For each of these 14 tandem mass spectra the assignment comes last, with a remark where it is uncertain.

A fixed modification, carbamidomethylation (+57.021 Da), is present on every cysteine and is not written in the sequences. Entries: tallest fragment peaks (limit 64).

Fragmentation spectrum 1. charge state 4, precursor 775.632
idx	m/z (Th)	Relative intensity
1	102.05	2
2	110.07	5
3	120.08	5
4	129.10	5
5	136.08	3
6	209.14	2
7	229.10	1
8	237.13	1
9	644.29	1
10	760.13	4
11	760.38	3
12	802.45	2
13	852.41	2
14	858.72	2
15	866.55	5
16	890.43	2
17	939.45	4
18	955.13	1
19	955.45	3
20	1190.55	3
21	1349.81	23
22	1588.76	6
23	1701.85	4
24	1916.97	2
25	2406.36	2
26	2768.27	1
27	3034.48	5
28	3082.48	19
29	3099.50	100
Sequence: HVM[+15.9949]DVVDEELSKLGLLDNHSSEFNVTR
Est. probability: 0.90
Modifications: oxidation on M3; Molecular formula: C132H211N37O47S; Protein's organism: Homo sapiens; Order taken from the database: H1-V2, M3-L10, S11-K12, G14-D17, N18-H19, S21-R27
Peaks accounted for:
ion	m/z
imm. E	102.05
imm. H	110.07
imm. F	120.08
a2	209.14
b2	237.13
y11-18^2	644.29
y7	852.41
y8	939.45
y25^3	955.13
y10	1190.55
y14	1588.76
y15	1701.85
y17	1916.97
prec	3099.50

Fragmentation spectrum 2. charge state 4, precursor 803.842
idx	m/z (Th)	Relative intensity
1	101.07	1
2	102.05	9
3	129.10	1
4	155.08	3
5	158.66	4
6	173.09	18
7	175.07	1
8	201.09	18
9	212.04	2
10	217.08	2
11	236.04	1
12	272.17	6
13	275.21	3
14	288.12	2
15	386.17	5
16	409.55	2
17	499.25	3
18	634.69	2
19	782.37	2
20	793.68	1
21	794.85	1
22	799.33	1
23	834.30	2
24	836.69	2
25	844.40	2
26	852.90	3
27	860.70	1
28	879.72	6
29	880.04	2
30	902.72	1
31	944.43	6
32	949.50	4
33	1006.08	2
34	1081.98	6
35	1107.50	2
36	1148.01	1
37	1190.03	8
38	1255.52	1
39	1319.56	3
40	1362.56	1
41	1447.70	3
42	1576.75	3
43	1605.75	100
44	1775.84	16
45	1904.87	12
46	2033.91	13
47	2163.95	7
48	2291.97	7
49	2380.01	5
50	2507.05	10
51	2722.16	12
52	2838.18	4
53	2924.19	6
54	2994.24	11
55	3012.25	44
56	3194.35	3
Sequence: AESSDSGAESEEEEAQEEVKGAEQSDNDKK
Est. probability: 0.99
Modifications: none; Molecular formula: C125H198N36O63; Protein's organism: Homo sapiens; Order taken from the database: A1-E2, D5-A8, E18-Q24, S25-D28
Peaks accounted for:
ion	m/z
imm. Q	101.07
imm. E	102.05
y1-18	129.10
a2	173.09
int. SS	175.07
b2	201.09
int. ES	217.08
y2	275.21
b3	288.12
int. GAEQ	386.17
y21^3	793.68
prec-18^4	799.33
b9	834.30
y22^3	836.69
y15-17^2	844.40
y15^2	852.90
y17-17^2	944.43
y19^2	1081.98
y21^2	1190.03
y13	1447.70
y14	1576.75
y16	1775.84
y17	1904.87
y18	2033.91
y20	2291.97
b24	2507.05
y26	2838.18
y28-18	2994.24
y28	3012.25

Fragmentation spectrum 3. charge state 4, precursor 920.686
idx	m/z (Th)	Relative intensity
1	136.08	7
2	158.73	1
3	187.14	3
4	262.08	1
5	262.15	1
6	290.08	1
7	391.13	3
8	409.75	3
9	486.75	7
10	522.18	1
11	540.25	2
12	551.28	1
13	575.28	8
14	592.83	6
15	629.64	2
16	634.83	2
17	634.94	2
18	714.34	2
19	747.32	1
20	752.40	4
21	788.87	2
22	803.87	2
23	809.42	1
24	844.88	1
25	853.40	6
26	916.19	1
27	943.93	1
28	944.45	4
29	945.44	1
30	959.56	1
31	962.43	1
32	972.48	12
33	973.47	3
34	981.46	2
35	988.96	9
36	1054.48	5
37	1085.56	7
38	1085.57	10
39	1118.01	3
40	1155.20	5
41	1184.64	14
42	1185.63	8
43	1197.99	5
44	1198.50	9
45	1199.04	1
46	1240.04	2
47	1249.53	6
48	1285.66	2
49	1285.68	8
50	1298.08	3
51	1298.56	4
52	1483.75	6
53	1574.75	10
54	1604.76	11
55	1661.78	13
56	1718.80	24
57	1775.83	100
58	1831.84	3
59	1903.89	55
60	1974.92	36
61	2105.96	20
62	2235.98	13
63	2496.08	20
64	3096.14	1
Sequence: RPNGDIVGYLVTCEMAQGGGPATAFRVDGDSPESR
Est. probability: 0.99
Modifications: only the fixed ones; Molecular formula: C154H243N47O54S2; Protein's organism: Homo sapiens; Order taken from the database: R1-D5, I6-V7, P21-D28, G29-D30, S31-E33, S34-R35
Peaks accounted for:
ion	m/z
imm. Y	136.08
int. TC	262.08
y2	262.15
int. TCE	391.13
b9^2	486.75
b5	540.25
y5	575.28
b11^2	592.83
b12-17^2	634.83
y7	747.32
b7	752.40
b8	809.42
b15-17^2	844.88
b15^2	853.40
prec-18^4	916.19
b17-17^2	944.45
b9	972.48
b18^2	981.46
b10	1085.57
y22^2	1118.01
b11	1184.64
y24-17^2	1240.04
b12	1285.68
y25^2	1298.08
b14	1574.75
y15	1604.76
y16	1661.78
y17	1718.80
y18	1775.83
y19	1903.89
y20	1974.92
y21	2105.96
y24	2496.08

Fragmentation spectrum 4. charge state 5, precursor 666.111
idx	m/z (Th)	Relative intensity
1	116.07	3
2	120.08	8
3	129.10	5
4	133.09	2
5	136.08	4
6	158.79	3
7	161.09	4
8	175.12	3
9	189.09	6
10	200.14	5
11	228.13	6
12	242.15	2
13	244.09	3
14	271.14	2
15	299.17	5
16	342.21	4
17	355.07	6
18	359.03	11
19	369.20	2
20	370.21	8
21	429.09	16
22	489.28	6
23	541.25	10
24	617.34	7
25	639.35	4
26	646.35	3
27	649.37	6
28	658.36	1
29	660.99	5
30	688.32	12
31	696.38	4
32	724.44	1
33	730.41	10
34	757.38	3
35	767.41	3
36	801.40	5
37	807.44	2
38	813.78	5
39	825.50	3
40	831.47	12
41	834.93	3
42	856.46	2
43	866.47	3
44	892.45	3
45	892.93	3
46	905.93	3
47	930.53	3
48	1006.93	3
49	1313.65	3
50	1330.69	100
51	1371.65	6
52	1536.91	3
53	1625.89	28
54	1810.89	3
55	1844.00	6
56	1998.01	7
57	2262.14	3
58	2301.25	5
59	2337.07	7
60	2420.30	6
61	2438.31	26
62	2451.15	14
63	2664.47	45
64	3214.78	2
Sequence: STNLNCSVIADVRHDGSEPCVDVLFGDGHR
Est. probability: 0.90
Modifications: only the fixed ones; Molecular formula: C137H216N44O49S2; Protein's organism: Homo sapiens; Order taken from the database: S1-T2, N3-V8, I9-E18, P19-V23, G26-D27, G28-H29
Peaks accounted for:
ion	m/z
imm. F	120.08
a2	161.09
y1	175.12
b2	189.09
y3	369.20
y5	541.25
y6	688.32
y7	801.40
y12	1371.65
y22	2451.15

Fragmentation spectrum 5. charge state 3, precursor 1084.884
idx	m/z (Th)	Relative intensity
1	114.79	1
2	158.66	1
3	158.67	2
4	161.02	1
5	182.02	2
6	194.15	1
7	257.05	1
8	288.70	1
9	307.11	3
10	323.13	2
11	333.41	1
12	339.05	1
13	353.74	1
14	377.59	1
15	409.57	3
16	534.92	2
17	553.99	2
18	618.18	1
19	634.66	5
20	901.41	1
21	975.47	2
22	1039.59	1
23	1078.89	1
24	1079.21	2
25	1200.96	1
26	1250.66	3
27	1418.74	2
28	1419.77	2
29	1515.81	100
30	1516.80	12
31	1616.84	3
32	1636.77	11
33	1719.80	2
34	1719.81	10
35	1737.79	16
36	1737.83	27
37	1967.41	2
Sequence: HRGQAAQPEPSTGFTATPPAPDSPQEPLVLR
Est. probability: 0.60
Peaks accounted for:
ion	m/z
b9	975.47
prec-18^3	1078.89
prec-17^3	1079.21
y11	1250.66
y13	1418.74
y14	1515.81
y15	1616.84
b16	1636.77
b17-18	1719.81
b17	1737.83

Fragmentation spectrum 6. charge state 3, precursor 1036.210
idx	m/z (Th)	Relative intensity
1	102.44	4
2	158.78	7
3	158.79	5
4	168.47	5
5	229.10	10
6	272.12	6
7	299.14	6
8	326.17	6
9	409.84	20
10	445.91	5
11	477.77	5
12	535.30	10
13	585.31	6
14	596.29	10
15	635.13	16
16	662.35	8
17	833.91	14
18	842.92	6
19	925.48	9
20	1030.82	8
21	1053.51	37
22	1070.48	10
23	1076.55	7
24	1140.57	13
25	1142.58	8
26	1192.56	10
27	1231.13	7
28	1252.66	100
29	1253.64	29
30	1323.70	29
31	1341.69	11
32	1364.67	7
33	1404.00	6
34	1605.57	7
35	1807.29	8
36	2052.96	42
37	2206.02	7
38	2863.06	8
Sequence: LVQSTDGYAGHVIIETVAPNSPAAIADLQR
Est. probability: 0.60
Peaks accounted for:
ion	m/z
int. PNS	299.14
y9^2	477.77
y13^2	662.35
y12	1252.66
y13	1323.70

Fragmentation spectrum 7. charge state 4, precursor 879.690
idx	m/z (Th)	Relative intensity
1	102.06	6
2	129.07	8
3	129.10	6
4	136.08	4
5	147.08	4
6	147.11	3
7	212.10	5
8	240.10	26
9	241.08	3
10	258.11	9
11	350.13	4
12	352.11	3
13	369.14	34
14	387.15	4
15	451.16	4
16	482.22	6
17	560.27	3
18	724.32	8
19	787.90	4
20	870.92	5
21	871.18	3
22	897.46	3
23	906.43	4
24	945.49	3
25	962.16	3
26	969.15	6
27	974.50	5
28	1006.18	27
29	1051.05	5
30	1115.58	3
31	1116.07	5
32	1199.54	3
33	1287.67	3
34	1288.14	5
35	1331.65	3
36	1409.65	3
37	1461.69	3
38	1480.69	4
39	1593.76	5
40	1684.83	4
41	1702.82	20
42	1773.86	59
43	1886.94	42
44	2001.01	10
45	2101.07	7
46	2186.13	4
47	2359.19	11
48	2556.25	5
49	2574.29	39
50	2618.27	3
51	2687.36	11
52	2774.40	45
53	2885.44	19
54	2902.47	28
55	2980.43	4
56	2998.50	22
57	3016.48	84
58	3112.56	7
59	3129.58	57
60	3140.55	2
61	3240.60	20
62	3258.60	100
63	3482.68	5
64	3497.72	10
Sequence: EQELNQSISEKETLIAEIEELDRQNQEATK
Est. probability: 0.99
Modifications: none; Molecular formula: C146H243N41O59; Protein's organism: Homo sapiens; Order taken from the database: E1-Q2, S9-K11, T13-L14, E17-E19, E20-D22, R23-T29
Peaks accounted for:
ion	m/z
a1	102.06
y1-18	129.10
y1	147.11
b2-18	240.10
b2-17	241.08
b2	258.11
b3-18	369.14
b3	387.15
b4-18	482.22
b6-18	724.32
y8	974.50
y26^3	1006.18
y18^2	1051.05
y19^2	1115.58
y19^2+i	1116.07
y22^2	1287.67
y11	1331.65
y14-18	1684.83
y14	1702.82
y15	1773.86
y16	1886.94
y18	2101.07
y22-18	2556.25
y22	2574.29
y23	2687.36
y24	2774.40
y25-17	2885.44
y25	2902.47
y26-18	2998.50
y26	3016.48
y27-17	3112.56
y27	3129.58
y28-18	3240.60
y28	3258.60

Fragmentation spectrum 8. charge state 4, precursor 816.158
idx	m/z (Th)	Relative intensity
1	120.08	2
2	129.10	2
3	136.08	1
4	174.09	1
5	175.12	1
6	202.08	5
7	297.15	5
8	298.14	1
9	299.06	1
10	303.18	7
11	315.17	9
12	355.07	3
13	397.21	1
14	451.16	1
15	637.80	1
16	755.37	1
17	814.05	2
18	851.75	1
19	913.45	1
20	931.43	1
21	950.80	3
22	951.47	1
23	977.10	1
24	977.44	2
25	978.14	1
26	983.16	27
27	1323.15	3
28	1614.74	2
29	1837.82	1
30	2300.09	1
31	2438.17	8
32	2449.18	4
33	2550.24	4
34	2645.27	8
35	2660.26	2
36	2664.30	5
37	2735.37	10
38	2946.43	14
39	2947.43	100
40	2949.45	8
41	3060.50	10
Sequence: NSLPDALLPNLLDRTPNEEIDRQNDDQR
Est. probability: 0.90
Modifications: none; Molecular formula: C135H221N43O51; Protein's organism: Homo sapiens; Order taken from the database: N1-S2, P9-D21, R22-D26
Peaks accounted for:
ion	m/z
a2	174.09
y1	175.12
b2	202.08
b3-18	297.15
b3-17	298.14
y2	303.18
b3	315.17
int. LPDA	397.21
y7	931.43
y24^3	950.80
y25^3	983.16
y20	2438.17
y22	2664.30
y23	2735.37
y25	2947.43
y26	3060.50

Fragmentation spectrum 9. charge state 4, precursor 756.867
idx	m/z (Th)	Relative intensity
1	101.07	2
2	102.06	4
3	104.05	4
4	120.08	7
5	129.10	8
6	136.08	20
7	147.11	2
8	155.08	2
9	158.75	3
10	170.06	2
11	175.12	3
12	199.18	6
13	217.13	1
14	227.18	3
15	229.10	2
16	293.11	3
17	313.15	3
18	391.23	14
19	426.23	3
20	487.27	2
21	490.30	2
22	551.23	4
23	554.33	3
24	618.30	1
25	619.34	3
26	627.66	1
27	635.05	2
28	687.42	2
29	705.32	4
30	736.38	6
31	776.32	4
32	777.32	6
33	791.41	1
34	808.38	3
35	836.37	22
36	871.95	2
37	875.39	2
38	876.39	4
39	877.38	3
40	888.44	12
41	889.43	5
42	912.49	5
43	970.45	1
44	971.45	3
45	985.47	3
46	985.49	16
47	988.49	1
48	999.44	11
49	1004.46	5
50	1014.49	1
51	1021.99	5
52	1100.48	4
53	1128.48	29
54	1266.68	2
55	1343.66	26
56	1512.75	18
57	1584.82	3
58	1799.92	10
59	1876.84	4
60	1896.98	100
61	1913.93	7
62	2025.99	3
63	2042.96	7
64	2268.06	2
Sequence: DRQAFSMYEPGSALKPFGGPPGDELTTR
Est. probability: 0.99
Modifications: none; Molecular formula: C133H202N36O43S; Protein's organism: Homo sapiens; Order taken from the database: D1-F5, S12-A13, P16-G19, G22-D23, L25-T27
Peaks accounted for:
ion	m/z
imm. Q	101.07
imm. E	102.06
imm. M	104.05
imm. F	120.08
imm. Y	136.08
int. PG	155.08
y1	175.12
int. YE	293.11
int. PGSA	313.15
int. PGSAL	426.23
y4	490.30
int. PGSALK	554.33
b5	618.30
y5	619.34
b6	705.32
y14^2	736.38
y7	791.41
a7	808.38
b7	836.37
y17^2	871.95
y8	888.44
y9	985.49
b8	999.44
a9	1100.48
b9	1128.48
y13	1343.66
y15	1584.82
y18	1799.92
y19	1896.98
y20	2025.99

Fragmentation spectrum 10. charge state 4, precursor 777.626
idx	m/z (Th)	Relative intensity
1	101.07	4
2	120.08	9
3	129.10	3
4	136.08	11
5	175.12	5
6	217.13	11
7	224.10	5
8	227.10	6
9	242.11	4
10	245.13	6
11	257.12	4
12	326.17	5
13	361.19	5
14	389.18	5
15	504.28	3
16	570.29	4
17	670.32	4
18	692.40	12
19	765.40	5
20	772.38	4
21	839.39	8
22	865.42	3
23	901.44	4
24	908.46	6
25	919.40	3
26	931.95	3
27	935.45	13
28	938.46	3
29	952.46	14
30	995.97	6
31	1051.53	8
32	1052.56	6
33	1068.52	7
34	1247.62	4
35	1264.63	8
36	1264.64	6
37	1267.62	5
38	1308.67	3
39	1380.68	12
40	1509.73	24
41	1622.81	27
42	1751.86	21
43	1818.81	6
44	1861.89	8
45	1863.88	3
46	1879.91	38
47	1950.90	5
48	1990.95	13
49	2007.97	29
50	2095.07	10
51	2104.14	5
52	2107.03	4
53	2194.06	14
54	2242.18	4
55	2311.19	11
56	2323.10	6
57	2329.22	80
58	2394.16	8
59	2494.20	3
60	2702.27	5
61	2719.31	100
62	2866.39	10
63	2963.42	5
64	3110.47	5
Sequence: GSPFPEVAESVQQELESYRAQEDEVKR
Est. probability: 0.99
Modifications: none; Molecular formula: C133H207N37O49; Protein's organism: Homo sapiens; Order taken from the database: G1-S2, P5-V7, S17-K26
Peaks accounted for:
ion	m/z
imm. Q	101.07
imm. F	120.08
imm. Y	136.08
y1	175.12
int. PF-28	217.13
b3-18	224.10
int. PE	227.10
b3	242.11
int. PF	245.13
int. QQ	257.12
int. PEV	326.17
a4	361.19
b4	389.18
int. PFPEV	570.29
y15-17^2	931.95
y16-17^2	995.97
y11	1380.68
y12	1509.73
y13	1622.81
y14	1751.86
y15-18	1861.89
y15	1879.91
y16-17	1990.95
y16	2007.97
y17	2107.03
y18	2194.06
y19	2323.10
y20	2394.16
y23-17	2702.27
y23	2719.31
y24	2866.39
y25	2963.42

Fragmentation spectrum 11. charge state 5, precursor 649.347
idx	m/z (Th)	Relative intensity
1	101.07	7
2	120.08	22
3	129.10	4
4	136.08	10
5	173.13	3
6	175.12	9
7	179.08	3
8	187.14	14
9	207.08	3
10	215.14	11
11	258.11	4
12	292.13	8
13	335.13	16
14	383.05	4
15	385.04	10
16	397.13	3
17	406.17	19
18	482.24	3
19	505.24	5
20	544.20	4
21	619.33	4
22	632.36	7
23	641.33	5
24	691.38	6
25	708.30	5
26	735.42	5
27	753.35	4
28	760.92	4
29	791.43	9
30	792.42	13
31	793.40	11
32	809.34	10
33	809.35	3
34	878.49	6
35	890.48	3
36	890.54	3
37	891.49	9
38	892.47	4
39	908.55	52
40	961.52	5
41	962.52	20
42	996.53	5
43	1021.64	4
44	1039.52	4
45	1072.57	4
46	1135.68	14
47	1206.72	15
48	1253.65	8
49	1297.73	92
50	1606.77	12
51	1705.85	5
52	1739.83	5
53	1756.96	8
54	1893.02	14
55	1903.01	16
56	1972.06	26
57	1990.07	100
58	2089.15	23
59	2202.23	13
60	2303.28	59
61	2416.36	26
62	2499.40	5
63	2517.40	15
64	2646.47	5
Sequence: QESSFFTLTIVPHGYTEVANIPVARPGRR
Est. probability: 0.99
Modifications: none; Molecular formula: C146H228N42O42; Protein's organism: Homo sapiens; Order taken from the database: Q1-E2, S3-F6, G14-V18, P22-R28
Peaks accounted for:
ion	m/z
a1	101.07
imm. F	120.08
imm. Y	136.08
y1	175.12
int. TL-28	187.14
int. TL	215.14
b2	258.11
b6-18	708.30
b7-18	809.34
y16^2	878.49
y8	908.55
y9	1021.64
y10	1135.68
y11	1206.72
b11	1253.65
y17	1893.02
y18-18	1972.06
y18	1990.07
y19	2089.15
y20	2202.23
y21	2303.28
y22	2416.36
y23-18	2499.40
y23	2517.40
y24-18	2646.47

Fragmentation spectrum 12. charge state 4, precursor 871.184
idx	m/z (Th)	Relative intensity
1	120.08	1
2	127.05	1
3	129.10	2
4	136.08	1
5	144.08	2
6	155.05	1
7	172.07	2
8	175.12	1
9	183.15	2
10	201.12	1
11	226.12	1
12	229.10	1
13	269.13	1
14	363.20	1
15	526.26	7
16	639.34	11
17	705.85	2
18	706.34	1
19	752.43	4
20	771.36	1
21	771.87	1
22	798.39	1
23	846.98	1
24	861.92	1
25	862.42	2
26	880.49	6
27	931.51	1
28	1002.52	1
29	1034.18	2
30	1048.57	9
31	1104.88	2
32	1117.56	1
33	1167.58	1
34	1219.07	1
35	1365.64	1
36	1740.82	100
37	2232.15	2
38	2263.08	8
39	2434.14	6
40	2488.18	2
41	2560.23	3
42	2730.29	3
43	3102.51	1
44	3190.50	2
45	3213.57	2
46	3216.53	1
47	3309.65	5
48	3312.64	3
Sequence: GNPICSLHDQGAGGNGNVLKELSDPAGAIIYTSR
Est. probability: 0.90
Modifications: only the fixed ones; Molecular formula: C147H237N45O51S; Protein's organism: Homo sapiens; Order taken from the database: G1-N2, C5-A12, G13-D24, P25-A26, G27-A28, T32-S33
Peaks accounted for:
ion	m/z
imm. Y	136.08
b2-17	155.05
b2	172.07
y1	175.12
int. PAG	226.12
b3	269.13
y3	363.20
y4	526.26
y5	639.34
y6	752.43
y8	880.49
y30^3	1034.18
y10	1048.57
b28^2	1365.64
y22	2232.15
b24	2434.14
b28	2730.29
b31-17	3102.51
y31	3213.57

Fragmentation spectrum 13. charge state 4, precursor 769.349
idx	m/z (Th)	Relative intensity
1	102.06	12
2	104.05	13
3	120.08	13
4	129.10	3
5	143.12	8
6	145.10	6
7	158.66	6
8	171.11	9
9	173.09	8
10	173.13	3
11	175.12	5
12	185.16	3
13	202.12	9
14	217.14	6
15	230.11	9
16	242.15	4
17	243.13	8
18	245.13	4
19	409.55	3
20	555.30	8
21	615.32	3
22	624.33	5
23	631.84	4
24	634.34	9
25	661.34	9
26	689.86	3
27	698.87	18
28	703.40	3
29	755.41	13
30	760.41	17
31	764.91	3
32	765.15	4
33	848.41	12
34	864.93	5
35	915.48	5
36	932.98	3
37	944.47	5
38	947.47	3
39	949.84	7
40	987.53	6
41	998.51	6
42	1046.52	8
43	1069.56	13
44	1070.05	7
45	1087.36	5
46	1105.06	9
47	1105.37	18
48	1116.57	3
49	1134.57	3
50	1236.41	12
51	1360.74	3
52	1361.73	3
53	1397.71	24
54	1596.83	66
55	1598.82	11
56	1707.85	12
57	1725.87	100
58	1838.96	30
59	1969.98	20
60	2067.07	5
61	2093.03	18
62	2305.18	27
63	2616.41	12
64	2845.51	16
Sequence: ATEDGEEDEEMIESIENLEDLKGHSVR
Est. probability: 0.90
Modifications: none; Molecular formula: C125H200N34O54S; Protein's organism: Homo sapiens; Order taken from the database: A1-T2, E3-E10, N17-K22, G23-V26
Peaks accounted for:
ion	m/z
imm. E	102.06
imm. M	104.05
a2	145.10
b2	173.09
y1	175.12
int. MI-28	217.14
int. IE	243.13
int. MI	245.13
y5	555.30
y11^2	634.34
y12-18^2	689.86
y12^2	698.87
y13^2	755.41
b10-18	1087.36
b10	1105.37
b11	1236.41
y14	1596.83
y15-18	1707.85
y15	1725.87
y16	1838.96
y17	1969.98

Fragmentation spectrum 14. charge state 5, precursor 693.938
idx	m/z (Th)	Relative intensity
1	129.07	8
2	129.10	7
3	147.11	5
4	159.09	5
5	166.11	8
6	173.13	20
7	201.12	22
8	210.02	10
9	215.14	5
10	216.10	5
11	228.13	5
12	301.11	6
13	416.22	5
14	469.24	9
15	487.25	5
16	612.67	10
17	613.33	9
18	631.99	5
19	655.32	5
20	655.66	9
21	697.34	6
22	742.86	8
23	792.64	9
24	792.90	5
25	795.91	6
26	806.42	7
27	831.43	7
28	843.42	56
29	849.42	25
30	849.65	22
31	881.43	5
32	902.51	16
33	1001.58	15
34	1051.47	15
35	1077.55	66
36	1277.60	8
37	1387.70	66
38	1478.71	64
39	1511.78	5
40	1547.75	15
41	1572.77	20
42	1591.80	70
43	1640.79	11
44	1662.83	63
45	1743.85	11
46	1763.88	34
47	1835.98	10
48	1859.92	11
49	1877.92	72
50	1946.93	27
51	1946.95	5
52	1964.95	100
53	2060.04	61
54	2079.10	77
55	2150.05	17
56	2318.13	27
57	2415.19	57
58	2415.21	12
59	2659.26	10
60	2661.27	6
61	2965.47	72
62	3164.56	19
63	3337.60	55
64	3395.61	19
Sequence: AGGDAEPRPAEPPAWAGGARPGPGVWDPNWDRR
Est. probability: 0.90
Modifications: none; Molecular formula: C153H221N49O45; Protein's organism: Homo sapiens; Order taken from the database: A1-G2, P7-E11, P13-A14, A16-D27, P28-D31
Peaks accounted for:
ion	m/z
b2	129.07
imm. W	159.09
y2^2	166.11
b4	301.11
y18^3	655.32
y18^3+i	655.66
y6	843.42
y15-17^2	881.43
b11	1051.47
y28^2	1547.75
y30^2	1640.79
y18-17	1946.93
y19	2150.05
y21	2318.13
y22	2415.19
y27	2965.47
y31	3337.60

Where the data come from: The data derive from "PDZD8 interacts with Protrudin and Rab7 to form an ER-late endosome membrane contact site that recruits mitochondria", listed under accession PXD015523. The origin of the sample is Homo sapiens. The protease used was trypsin. Note that the instrument was Q Exactive Plus. Peaks come from MaxQuant's processed lists, in which most multiply charged fragments are given as 1+.